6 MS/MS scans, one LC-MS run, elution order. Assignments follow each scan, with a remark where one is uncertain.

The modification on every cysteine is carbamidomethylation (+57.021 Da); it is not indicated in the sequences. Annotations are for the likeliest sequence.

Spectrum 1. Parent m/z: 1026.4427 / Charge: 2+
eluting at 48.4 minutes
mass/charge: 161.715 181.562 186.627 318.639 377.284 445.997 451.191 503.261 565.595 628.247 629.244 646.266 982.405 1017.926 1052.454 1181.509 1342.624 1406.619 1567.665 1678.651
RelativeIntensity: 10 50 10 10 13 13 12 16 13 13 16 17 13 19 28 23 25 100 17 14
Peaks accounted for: 1406.619 = y13; 1052.454 = y9; 1342.624 = y13-CH4SO; 1181.509 = y10; 1017.926 = prec-NH3++; 646.266 = b6; 629.244 = b6-NH3; 982.405 = b10-H2O; 628.247 = b6-H2O
Leading candidate: AQGTQCPGAESEDQAM[+15.9949]LSR
How sure: weak, 60%

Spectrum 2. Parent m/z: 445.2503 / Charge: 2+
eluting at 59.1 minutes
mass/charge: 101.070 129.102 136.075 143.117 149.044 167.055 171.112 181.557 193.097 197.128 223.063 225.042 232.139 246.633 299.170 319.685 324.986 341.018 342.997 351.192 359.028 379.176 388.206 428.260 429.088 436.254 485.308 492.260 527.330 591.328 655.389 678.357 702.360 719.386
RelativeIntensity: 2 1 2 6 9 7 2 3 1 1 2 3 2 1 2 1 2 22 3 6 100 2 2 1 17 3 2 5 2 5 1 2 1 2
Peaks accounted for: 143.117 = a2; 591.328 = y5; 492.260 = y4; 299.170 = b3; 171.112 = b2; 101.070 = immonium Q; 719.386 = y6; 527.330 = y5-CH4SO; 379.176 = y3; 232.139 = y2; 428.260 = y4-CH4SO; 246.633 = y4++; 655.389 = y6-CH4SO; 702.360 = y6-NH3
Leading candidate: GLQVLM[+15.9949]GR
How sure: strong, 90%
Chemical formula: C37H68N12O11S; Error: +1.0 ppm; Cleavages seen: 5 of 7; Order not shown by the fragments: G1-L2, G7-R8

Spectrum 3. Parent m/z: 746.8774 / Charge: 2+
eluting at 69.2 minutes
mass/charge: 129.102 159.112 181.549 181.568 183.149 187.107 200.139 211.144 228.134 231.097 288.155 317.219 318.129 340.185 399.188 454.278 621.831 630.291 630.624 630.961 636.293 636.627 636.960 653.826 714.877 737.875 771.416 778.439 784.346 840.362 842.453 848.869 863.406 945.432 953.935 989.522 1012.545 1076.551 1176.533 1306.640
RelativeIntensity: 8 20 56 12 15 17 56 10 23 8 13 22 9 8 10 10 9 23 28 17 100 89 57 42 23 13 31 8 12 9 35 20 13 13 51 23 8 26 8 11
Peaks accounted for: 653.826 = y12++; 842.453 = y8; 771.416 = y7; 1076.551 = y10; 989.522 = y9; 714.877 = prec-CH4SO++; 317.219 = y3; 159.112 = a2; 187.107 = b2; 737.875 = prec-H2O++; 288.155 = b3; 1306.640 = y12; 399.188 = b4-H2O; 454.278 = y4; 318.129 = int TES; 621.831 = y12-CH4SO++; 1176.533 = b11; 129.102 = y1-H2O
Leading candidate: SVTESFAGM[+15.9949]IHGLK
How sure: very strong, 99%
Chemical formula: C65H105N17O21S; Error: +0.7 ppm; Cleavages seen: 8 of 13; Order not shown by the fragments: S1-V2, G8-I10, G12-K14

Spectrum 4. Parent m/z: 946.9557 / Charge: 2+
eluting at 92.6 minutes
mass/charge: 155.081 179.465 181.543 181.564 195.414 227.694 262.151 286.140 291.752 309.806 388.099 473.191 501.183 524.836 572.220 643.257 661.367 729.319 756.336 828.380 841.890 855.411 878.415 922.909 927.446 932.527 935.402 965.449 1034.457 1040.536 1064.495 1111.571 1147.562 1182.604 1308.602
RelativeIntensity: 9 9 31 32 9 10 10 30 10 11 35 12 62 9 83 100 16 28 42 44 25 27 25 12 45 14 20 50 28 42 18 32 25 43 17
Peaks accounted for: 965.449 = y9; 286.140 = b3; 878.415 = y8; 1308.602 = y12; 661.367 = y6; 262.151 = y2
Leading candidate: DGLVSLDEVSGCGTLQSR
How sure: strong, 90%
Chemical formula: C76H129N23O31S; Error: +1.2 ppm; Cleavages seen: 6 of 17; Order not shown by the fragments: D1-L3, V4-L6, D7-V9, G11-C12, G13-Q16, S17-R18

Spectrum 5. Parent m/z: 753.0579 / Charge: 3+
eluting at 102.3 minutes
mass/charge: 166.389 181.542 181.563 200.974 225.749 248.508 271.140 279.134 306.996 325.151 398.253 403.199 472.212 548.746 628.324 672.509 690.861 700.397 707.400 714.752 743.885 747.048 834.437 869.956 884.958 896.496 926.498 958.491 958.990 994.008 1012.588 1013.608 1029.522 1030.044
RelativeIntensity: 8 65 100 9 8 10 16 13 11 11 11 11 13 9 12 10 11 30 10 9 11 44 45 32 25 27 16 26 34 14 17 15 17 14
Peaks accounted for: 834.437 = y15++; 747.048 = prec-H2O+++; 958.990 = y17++ 13C; 958.491 = y17++; 884.958 = y16++; 1029.522 = y19++; 271.140 = b3; 994.008 = y18++; 472.212 = b5-NH3; 690.861 = y12++; 325.151 = b4-NH3
Leading candidate: QAAAFTTSVQHVEAELSAQIR
How sure: strong, 90%
Chemical formula: C97H157N29O33; Error: +0.9 ppm; Cleavages seen: 6 of 20; Order not shown by the fragments: Q1-A2, T7-V9, Q10-R21

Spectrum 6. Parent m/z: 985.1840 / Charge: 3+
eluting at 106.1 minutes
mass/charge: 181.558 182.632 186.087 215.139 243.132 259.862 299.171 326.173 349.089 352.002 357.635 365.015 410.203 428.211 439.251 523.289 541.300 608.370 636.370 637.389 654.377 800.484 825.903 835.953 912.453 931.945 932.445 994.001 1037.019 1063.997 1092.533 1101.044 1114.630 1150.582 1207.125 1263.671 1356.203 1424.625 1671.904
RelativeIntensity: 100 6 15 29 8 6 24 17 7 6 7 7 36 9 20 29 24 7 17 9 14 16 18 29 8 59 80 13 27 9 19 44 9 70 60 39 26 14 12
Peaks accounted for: 1150.582 = y21++; 1207.125 = y22++; 1101.044 = y20++; 1263.671 = y23++; 410.203 = b4-H2O; 215.139 = a2; 835.953 = y15++; 523.289 = b5-H2O; 1037.019 = y19++; 1356.203 = y25++; 541.300 = b5; 299.171 = int IGQ; 1092.533 = y20-NH3++; 636.370 = b6-H2O; 800.484 = y7; 186.087 = int GQ; 654.377 = b6; 428.211 = b4; 1114.630 = y10; 243.132 = b2
Leading candidate: EIGQLIVQSAEDPEKSDSQVIQDIALK
How sure: strong, 90%
Chemical formula: C127H213N33O47; Error: +0.3 ppm; Cleavages seen: 9 of 26; Order not shown by the fragments: E1-I2, G3-Q4, S9-D12, P13-D17, S18-V20, I21-K27

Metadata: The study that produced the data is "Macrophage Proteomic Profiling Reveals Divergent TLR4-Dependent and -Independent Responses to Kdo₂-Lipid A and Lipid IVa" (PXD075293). Source organism: Mus musculus. Sample details: strain: immortalized bone-marrow-derived macrophages (iBMDM); material: cells; genotype: wild type; treatment: Pam3CSK4 priming then transfected Kdo2-lipid A (double stimulation); time: 6 h priming then 24 h transfection. Proteolytic enzyme: trypsin. For these measurements the instrument was LTQ Orbitrap Elite and fragmentation was done by HCD.